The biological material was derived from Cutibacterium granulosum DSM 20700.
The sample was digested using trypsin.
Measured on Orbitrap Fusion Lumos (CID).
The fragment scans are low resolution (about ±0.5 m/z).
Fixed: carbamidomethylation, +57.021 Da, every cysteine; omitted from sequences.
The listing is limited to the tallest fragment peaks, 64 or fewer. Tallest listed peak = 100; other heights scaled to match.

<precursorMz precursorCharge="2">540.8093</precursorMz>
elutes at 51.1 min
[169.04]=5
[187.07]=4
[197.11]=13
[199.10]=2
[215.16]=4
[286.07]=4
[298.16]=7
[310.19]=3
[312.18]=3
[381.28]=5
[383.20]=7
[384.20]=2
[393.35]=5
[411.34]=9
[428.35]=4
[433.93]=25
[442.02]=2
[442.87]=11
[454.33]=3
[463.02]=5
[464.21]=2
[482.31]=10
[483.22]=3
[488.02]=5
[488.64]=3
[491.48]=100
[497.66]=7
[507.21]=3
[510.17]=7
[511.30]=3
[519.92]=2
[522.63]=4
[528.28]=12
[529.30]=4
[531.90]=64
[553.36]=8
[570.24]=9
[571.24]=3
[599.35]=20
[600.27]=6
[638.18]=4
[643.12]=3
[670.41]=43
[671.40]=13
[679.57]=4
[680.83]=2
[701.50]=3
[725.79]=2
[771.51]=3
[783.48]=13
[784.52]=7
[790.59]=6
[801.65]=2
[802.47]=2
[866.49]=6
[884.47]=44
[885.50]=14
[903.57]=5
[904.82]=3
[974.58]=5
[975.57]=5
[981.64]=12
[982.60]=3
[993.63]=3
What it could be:
#1 VPTLAAFAYK | 99%
Monoisotopic mass: 1079.6015 Da | Intensity explained: 77% | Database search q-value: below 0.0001 | Measured neutral mass: 1079.604 Da | Order not shown by the fragments: Y9-K10
Matched peaks:
[169.04]=5 ?
[187.07]=4 ?
[197.11]=13 b2+
[199.10]=2 ?
[215.16]=4 ?
[286.07]=4 ?
[298.16]=7 b3+
[310.19]=3 y2+
[312.18]=3 ?
[381.28]=5 y3+
[383.20]=7 ?
[384.20]=2 ?
[393.35]=5 b4-H2O+
[411.34]=9 b4+
[428.35]=4 ?
[433.93]=25 y8-H2O++
[442.02]=2 ?
[442.87]=11 y8++
[454.33]=3 a5+
[463.02]=5 ?
[464.21]=2 ?
[482.31]=10 b5+
[483.22]=3 b5+ isotope
[488.02]=5 ?
[488.64]=3 ?
[491.48]=100 y9++
[497.66]=7 ?
[507.21]=3 ?
[510.17]=7 ?
[511.30]=3 ?
[519.92]=2 ?
[522.63]=4 ?
[528.28]=12 y4+
[529.30]=4 y4+ isotope
[531.90]=64 p-H2O++
[553.36]=8 b6+
[570.24]=9 ?
[571.24]=3 ?
[599.35]=20 y5+
[600.27]=6 y5+ isotope
[638.18]=4 ?
[643.12]=3 ?
[670.41]=43 y6+
[671.40]=13 y6+ isotope
[679.57]=4 ?
[680.83]=2 ?
[701.50]=3 ?
[725.79]=2 ?
[771.51]=3 b8+
[783.48]=13 y7+
[784.52]=7 y7+ isotope
[790.59]=6 ?
[801.65]=2 ?
[802.47]=2 ?
[866.49]=6 y8-H2O+
[884.47]=44 y8+
[885.50]=14 y8+ isotope
[903.57]=5 ?
[904.82]=3 ?
[974.58]=5 ?
[975.57]=5 ?
[981.64]=12 y9+
[982.60]=3 y9+ isotope
[993.63]=3 ?